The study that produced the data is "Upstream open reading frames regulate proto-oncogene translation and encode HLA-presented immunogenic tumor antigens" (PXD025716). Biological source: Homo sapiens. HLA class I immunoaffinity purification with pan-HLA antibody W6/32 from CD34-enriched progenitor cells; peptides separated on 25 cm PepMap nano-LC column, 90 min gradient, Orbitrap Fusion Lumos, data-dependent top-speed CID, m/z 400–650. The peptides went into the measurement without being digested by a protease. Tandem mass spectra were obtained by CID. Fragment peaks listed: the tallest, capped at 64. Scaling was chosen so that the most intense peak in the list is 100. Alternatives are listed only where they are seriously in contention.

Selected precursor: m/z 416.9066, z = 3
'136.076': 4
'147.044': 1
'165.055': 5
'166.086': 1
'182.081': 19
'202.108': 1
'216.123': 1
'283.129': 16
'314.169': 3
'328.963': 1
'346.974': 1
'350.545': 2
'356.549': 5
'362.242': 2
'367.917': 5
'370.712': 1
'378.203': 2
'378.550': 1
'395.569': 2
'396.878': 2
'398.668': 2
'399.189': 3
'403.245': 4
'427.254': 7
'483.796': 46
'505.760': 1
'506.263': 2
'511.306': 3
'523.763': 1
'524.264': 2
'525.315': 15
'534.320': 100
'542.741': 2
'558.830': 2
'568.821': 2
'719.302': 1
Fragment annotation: 182.081: y1 +Y | 283.129: y2 +T | 314.169: b6^2 | 370.712: b7^2 +I | 427.254: b8^2 +I | 483.796: b9^2 +I | 534.320: b10^2 +T | 378.203: y3-H2O | 525.315: b10-H2O^2 | 136.076: immonium Y
Top hit: RRAGADIIITY
Confidence: 99%
PTMs: none; Backbone bonds with an ion: 5 of 10; Protein match: Delta-aminolevulinic acid dehydratase (ALAD, P13716); Protein's organism: Homo sapiens; Measured neutral mass: 1247.698 Da; Order not fixed by the main ion series: R1-D6